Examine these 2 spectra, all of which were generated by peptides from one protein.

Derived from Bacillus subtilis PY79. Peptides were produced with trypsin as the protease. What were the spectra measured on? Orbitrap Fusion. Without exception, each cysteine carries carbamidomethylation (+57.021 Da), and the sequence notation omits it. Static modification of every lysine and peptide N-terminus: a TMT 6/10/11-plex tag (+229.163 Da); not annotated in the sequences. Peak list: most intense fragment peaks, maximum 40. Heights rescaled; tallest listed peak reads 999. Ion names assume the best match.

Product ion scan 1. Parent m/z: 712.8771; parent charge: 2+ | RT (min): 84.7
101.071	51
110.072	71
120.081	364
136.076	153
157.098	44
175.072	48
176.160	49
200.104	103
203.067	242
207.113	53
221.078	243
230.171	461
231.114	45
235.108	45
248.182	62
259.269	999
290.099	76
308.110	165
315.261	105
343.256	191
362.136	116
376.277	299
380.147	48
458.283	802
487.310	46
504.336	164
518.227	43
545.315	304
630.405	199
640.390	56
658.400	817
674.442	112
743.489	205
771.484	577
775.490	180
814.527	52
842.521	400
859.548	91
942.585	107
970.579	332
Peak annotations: [(221.078, "y2 +N(deam)S"), (308.110, "y3 +S"), (343.256, "b1 +I"), (458.283, "b2 +N(deam)"), (545.315, "b3 +S"), (658.400, "b4 +L"), (771.484, "b5 +I"), (842.521, "b6 +A"), (970.579, "b7 +Q"), (203.067, "y2-H2O"), (290.099, "y3-H2O"), (640.390, "b4-H2O"), (315.261, "a1"), (630.405, "a4"), (743.489, "a5"), (814.527, "a6"), (942.585, "a7"), (200.104, "int. AQ"), (207.113, "int. FS-CO"), (235.108, "int. FS"), (101.071, "imm. Q"), (120.081, "imm. F"), (230.171, "cleaved tag")]
Plausible peptides:
#1 IN(deam)SLIAQFSN(deam)S (prob. 99%)

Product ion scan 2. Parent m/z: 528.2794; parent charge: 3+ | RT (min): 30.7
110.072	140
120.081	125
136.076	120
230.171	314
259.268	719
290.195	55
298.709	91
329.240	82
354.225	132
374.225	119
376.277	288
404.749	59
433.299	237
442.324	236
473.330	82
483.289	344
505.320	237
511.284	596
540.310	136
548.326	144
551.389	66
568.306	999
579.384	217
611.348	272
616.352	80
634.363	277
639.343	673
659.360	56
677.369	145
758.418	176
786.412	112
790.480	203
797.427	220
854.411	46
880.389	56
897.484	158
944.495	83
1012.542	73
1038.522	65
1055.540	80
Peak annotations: [(376.277, "y1 +K"), (505.320, "y2 +E"), (634.363, "y3 +E"), (797.427, "y4 +Y"), (944.495, "y5 +F"), (374.225, "b2 +SG"), (511.284, "b3 +H"), (568.306, "b4 +G"), (639.343, "b5 +A"), (786.412, "b6 +F"), (616.352, "y3-H2O"), (483.289, "a3"), (540.310, "a4"), (611.348, "a5"), (758.418, "a6"), (110.072, "imm. H"), (120.081, "imm. F"), (136.076, "imm. Y"), (230.171, "cleaved tag")]
Plausible peptides:
#1 SGHGAFYEEK (prob. 99%)

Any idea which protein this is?
AB hydrolase superfamily protein YisY (yisY, O06734).

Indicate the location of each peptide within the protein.
SGHGAFYEEK (246-255), INSLIAQFSNS (258-268).

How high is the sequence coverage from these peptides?
21 of 268 amino acid residues (8%).